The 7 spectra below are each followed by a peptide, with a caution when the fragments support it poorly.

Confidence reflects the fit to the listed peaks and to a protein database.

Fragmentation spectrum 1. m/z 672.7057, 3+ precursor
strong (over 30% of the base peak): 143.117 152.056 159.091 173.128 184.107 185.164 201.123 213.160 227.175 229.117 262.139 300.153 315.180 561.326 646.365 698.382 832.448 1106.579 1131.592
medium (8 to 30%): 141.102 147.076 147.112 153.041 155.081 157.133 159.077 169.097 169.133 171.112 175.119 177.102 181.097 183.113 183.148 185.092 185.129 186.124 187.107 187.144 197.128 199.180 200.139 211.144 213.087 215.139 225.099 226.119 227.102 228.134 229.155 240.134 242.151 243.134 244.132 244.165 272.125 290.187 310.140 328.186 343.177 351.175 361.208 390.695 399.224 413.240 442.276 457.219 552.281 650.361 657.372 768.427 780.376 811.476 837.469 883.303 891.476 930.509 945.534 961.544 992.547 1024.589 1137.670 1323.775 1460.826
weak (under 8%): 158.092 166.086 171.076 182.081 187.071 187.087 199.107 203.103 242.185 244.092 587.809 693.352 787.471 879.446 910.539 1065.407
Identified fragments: 147.112 (y1+) | 159.091 (Imm-W) | 244.132 (y2-H2O+) | 262.139 (y2+) | 315.180 (a2+) | 328.186 (LVD internal) | 343.177 (b2+) | 361.208 (y3+) | 390.695 (b6++) | 457.219 (b3+) | 561.326 (y5+) | 693.352 (b5+) | 698.382 (y6+) | 780.376 (b6+) | 811.476 (y7+) | 837.469 (y15++) | 879.446 (b7+) | 910.539 (y8+) | 930.509 (y16++) | 992.547 (b8+) | 1024.589 (y9+) | 1106.579 (b9+) | 1137.670 (y10+) | 1323.775 (y12+) | 1460.826 (y13+)
Peptide candidates:
- [Carbamidomethyl]-VWNVHSVLNVLHSLVDK: 0.85
Cleavages seen: 15 of 16; Protein match: Eukaryotic translation initiation factor 3 subunit L (Eif3l, Q8QZY1); Residues: 221-237

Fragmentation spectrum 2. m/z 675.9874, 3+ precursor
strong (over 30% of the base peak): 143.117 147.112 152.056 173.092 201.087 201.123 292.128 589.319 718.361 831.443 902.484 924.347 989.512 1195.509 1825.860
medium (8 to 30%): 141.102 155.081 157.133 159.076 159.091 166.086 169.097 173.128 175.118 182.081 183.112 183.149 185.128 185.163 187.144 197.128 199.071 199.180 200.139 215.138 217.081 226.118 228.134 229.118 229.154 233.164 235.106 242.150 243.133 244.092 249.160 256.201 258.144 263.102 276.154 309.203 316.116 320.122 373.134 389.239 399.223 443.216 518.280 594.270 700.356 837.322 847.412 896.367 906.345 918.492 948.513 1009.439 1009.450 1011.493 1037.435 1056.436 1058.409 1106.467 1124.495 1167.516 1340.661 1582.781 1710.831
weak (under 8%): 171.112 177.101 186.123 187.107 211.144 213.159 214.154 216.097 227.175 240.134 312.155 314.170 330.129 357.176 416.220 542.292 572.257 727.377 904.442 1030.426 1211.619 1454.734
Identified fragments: 147.112 (y1+) | 157.133 (AI-CO internal) | 159.076 (SA internal) | 173.092 (a2+) | 173.128 (SL-CO internal) | 183.112 (SL-H2O internal) | 185.128 (AI internal) | 201.087 (b2+) | 201.123 (SL internal) | 215.138 (EL-CO internal) | 216.097 (DQ-CO internal) | 243.133 (EL internal) | 244.092 (DQ internal) | 258.144 (y2-H2O+) | 276.154 (y2+) | 314.170 (AIE internal) | 316.116 (b3+) | 330.129 (EAE internal) | 373.134 (EDQ internal) | 389.239 (y3+) | 416.220 (y7++) | 518.280 (y4+) | 589.319 (y5+) | 700.356 (y6-H2O+) | 718.361 (y6+) | 727.377 (y13++) | 831.443 (y7+) | 837.322 (b7+) | 847.412 (y15-NH3++) | 902.484 (y8+) | 906.345 (b8-H2O+) | 924.347 (b8+) | 989.512 (y9+) | 1009.439 (a9+) | 1037.435 (b9+) | 1106.467 (b10-H2O+) | 1167.516 (a11+) | 1195.509 (b11+) | 1340.661 (y12+) | 1582.781 (y14+) | 1710.831 (y15+) | 1825.860 (y16+)
Peptide candidates:
- AEDQELESLSAIEAELEK and a sodium ion in place of a proton (+21.982 Da), position not fixed by the fragments: 0.90
Protein match: Chromogranin-A (Chga, P26339); Residues: 435-452

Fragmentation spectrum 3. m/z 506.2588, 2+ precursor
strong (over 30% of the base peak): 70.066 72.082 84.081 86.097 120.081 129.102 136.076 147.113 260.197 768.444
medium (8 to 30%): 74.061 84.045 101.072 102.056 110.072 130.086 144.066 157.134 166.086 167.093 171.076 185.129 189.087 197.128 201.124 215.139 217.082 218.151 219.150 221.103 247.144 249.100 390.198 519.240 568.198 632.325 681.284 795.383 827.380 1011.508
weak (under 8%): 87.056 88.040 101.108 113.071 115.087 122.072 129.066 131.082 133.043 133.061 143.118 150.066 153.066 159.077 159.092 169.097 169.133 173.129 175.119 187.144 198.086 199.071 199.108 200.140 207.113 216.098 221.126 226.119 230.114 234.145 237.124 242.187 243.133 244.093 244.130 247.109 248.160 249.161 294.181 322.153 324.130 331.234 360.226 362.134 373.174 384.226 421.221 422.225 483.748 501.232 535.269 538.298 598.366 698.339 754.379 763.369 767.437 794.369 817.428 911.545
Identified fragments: 84.045 (Imm-E-H2O) | 84.081 (Imm-K-NH3) | 86.097 (Imm-L/I) | 88.040 (Imm-D) | 101.108 (Imm-K) | 102.056 (Imm-E) | 110.072 (Imm-H) | 129.102 (y1-H2O+) | 130.086 (y1-NH3+) | 147.113 (y1+) | 167.093 (a1+) | 200.140 (y2-H2O+) | 201.124 (y2-NH3+) | 218.151 (y2+) | 324.130 (b2+) | 331.234 (y3+) | 568.198 (b4+) | 681.284 (b5+) | 794.369 (b6+) | 817.428 (y7+) | 1011.508 (prec+)
Peptide candidates:
- [Carbamidomethyl]-HEDELLAK: 0.70

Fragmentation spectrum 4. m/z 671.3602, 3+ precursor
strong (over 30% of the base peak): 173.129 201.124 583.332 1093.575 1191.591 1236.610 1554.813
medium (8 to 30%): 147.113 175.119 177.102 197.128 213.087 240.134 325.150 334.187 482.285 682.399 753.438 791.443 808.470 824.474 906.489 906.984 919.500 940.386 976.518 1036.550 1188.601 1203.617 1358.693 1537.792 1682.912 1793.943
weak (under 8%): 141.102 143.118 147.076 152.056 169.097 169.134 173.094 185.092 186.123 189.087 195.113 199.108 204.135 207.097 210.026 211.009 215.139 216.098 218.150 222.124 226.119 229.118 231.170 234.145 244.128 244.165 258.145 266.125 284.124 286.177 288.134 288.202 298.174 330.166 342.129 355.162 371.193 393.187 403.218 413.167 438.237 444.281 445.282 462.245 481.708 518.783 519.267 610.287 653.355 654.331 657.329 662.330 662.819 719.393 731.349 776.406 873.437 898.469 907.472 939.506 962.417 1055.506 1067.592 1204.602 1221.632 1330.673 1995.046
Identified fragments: 169.134 (PV-CO internal) | 173.129 (a2+) | 175.119 (y1+) | 185.092 (PD-CO internal) | 197.128 (PV internal) | 201.124 (b2+) | 213.087 (PD internal) | 240.134 (EK-H2O internal) | 258.145 (EK internal) | 266.125 (HQ internal) | 284.124 (PDA internal) | 288.202 (y2+) | 330.166 (b3+) | 334.187 (PVH internal) | 355.162 (PDAA internal) | 462.245 (PVHQ internal) | 482.285 (y4+) | 518.783 (y10++) | 519.267 (PVHQG internal) | 583.332 (y5+) | 657.329 (b13-NH3++) | 682.399 (y6+) | 753.438 (y7+) | 791.443 (b7+) | 824.474 (y8+) | 919.500 (b8+) | 939.506 (y9+) | 976.518 (b9+) | 1036.550 (y10+) | 1093.575 (y11+) | 1188.601 (b11+) | 1203.617 (y12-H2O+) | 1204.602 (y12-NH3+) | 1221.632 (y12+) | 1330.673 (b13+) | 1358.693 (y13+) | 1537.792 (y15-NH3+) | 1554.813 (y15+) | 1682.912 (y16+) | 1793.943 (y17-H2O+)
Peptide candidates:
- SIEKPVHQGPDAAVTGHIR: 0.99
Cleavages seen: 15 of 18; Protein match: Coatomer subunit beta (Copb1, Q9JIF7); Residues: 910-928

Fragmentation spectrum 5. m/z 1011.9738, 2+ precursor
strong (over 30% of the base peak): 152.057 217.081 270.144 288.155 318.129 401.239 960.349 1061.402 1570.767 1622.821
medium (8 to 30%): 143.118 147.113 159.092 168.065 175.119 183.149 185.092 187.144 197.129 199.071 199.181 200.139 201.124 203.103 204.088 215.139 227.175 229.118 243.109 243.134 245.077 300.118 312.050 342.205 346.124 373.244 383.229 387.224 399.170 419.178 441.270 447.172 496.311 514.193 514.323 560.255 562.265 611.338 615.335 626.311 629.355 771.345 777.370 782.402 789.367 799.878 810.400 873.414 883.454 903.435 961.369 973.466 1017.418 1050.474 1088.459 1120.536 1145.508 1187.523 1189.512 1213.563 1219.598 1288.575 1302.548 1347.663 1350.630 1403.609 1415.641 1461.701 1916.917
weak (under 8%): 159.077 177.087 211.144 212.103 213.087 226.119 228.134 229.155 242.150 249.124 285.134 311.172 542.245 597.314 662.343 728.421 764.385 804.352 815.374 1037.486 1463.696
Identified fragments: 159.077 (y2-H2O+) | 177.087 (y2+) | 187.144 (a2+) | 197.129 (b2-H2O+) | 215.139 (b2+) | 542.245 (b5-H2O+) | 560.255 (b5+) | 562.265 (y5+) | 782.402 (a7+) | 799.878 (b13++) | 804.352 (y7+) | 810.400 (b7+) | 873.414 (b14++) | 903.435 (y8+) | 973.466 (b8+) | 1120.536 (b9+) | 1213.563 (y10+) | 1219.598 (b10+) | 1347.663 (b11+) | 1350.630 (y11+) | 1461.701 (b12+) | 1463.696 (y12+) | 1916.917 (b16-NH3+)
Peptide candidates:
- ITSEELHYFVQNHFTSA: 0.90
Cleavages seen: 12 of 16; Protein match: Cytochrome b-c1 complex subunit 2, mitochondrial (Uqcrc2, Q9DB77); Residues: 200-216

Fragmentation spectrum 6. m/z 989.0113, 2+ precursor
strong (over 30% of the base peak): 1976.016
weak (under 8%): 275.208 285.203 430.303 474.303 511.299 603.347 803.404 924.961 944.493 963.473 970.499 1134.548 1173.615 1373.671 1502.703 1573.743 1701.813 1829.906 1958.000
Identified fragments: 275.208 (y2+) | 285.203 (b2+) | 474.303 (y4+) | 511.299 (b4+) | 603.347 (y5+) | 803.404 (b6+) | 963.473 (y9+) | 1173.615 (y11+) | 1373.671 (b12+) | 1502.703 (b13+) | 1573.743 (b14+) | 1701.813 (b15+) | 1829.906 (b16+) | 1976.016 (prec+)
Peptide candidates:
- RKPEYEPIGSTDEAQKK via the M+1 peak: 0.99
Cleavages seen: 9 of 16; Protein match: ADP-ribosylation factor GTPase-activating protein 3 (Arfgap3, Q9D8S3); Residues: 411-427

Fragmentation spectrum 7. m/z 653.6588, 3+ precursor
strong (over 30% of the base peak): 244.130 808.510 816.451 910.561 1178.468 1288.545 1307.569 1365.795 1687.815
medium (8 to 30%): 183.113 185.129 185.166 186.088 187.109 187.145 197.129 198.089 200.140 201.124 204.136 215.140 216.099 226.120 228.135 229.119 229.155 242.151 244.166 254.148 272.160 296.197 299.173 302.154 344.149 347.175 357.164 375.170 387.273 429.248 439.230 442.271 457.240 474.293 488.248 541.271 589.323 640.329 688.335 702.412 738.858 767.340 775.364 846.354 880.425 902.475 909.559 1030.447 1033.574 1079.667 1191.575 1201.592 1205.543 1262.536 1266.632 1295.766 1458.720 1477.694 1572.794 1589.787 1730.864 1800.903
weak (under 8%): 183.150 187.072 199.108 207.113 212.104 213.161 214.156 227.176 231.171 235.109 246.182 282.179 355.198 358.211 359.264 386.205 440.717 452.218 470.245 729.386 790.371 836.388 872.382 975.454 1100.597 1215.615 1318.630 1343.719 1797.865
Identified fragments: 229.155 (y2-NH3+) | 244.166 (a3+) | 246.182 (y2+) | 254.148 (b3-H2O+) | 272.160 (b3+) | 359.264 (y3+) | 474.293 (y4+) | 589.323 (y5+) | 702.412 (y6+) | 729.386 (y13++) | 816.451 (y7+) | 1030.447 (b10+) | 1100.597 (y10+) | 1215.615 (y11+) | 1343.719 (y12+) | 1572.794 (y14+) | 1687.815 (y15+) | 1800.903 (y16+)
Peptide candidates:
- SALDDNKDGNINIDDLVK: 0.99
Cleavages seen: 14 of 17; Protein match: Mitochondrial proton/calcium exchanger protein (Letm1, Q9Z2I0); Residues: 672-689

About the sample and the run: The sample under study is from Mus musculus. Islets (~100 per mouse) lysed in RIPA, ethanol-precipitated, reduced/alkylated (TCEP/CAA), trypsin digested; nanoLC on 50 cm C18 column, 180 min gradient, Q Exactive Plus, top-10 data-dependent HCD, triplicate injections. enzyme=trypsin. Fragment peaks have been charge-reduced to 1+ wherever their charge could be determined.